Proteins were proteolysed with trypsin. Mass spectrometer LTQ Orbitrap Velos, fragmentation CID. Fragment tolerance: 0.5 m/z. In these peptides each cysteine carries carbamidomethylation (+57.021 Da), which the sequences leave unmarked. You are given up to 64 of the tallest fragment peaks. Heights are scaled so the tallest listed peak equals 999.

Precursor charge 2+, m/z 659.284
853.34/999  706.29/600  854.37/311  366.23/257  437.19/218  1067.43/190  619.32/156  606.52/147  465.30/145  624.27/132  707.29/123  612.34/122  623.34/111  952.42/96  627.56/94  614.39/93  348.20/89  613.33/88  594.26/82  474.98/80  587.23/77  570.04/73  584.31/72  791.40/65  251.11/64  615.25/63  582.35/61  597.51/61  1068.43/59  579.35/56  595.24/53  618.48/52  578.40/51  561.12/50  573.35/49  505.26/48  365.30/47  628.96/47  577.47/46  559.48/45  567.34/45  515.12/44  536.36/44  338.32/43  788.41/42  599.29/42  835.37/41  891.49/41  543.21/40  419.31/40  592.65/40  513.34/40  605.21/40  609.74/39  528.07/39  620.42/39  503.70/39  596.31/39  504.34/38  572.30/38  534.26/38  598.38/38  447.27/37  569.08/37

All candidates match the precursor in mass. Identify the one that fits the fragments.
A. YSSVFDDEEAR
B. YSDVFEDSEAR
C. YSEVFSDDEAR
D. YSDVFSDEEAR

Result: D, YSDVFSDEEAR. Matched b and y ions by option: 9 for A, 10 for B, 5 for C and 12 for D.

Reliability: 99%
Peak identities:
- y4, 504.34
- y5, 619.32
- y6, 706.29
- y7, 853.34
- y8, 952.42
- y9, 1067.43
- y9(2+), 534.26
- b2, 251.11
- b3, 366.23
- b4, 465.30
- b5, 612.34
- y7-H2O, 835.37
- b3-H2O, 348.20
- b4-H2O, 447.27
- b5-H2O, 594.26
- a4, 437.19
- a5, 584.31
- y5+i, 620.42
- y6+i, 707.29
- y7+i, 854.37
- y9+i, 1068.43